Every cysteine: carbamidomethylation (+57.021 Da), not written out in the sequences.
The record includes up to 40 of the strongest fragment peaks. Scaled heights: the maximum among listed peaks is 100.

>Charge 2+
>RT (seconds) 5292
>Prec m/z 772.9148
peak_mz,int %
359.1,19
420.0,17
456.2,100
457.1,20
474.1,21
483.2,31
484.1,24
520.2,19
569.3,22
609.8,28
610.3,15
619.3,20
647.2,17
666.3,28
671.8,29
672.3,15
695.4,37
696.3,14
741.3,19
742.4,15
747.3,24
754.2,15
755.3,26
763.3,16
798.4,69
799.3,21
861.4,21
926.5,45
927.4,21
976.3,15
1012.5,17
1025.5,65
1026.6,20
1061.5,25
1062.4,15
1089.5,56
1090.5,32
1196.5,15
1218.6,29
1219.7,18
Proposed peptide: AMFGIVQGGDIPALR (firm, 99%)
Share of listed intensity explained: 64% | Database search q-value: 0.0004 | Neutral mass: 1543.815 Da
Peak assignments: 359.1 y3, 456.2 y4, 457.1 y4 isotope, 520.2 b5, 569.3 y5, 619.3 b6, 666.3 y6-H2O, 671.8 y13++, 741.3 y7, 747.3 b7, 798.4 y8, 799.3 y8 isotope, 861.4 b9, 926.5 y9, 927.4 y9 isotope, 976.3 b10, 1025.5 y10, 1026.6 y10 isotope, 1061.5 a11, 1089.5 b11, 1090.5 b11 isotope

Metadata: Origin (species): Rhizobium cf. leguminosarum. Experimental condition: material: whole cell lysate; treatment: sulfoquinovose. The enzyme used for digestion was trypsin. Instrument: LTQ Orbitrap Elite (fragmentation by CID). Expect fragment mass errors of up to 0.5 m/z.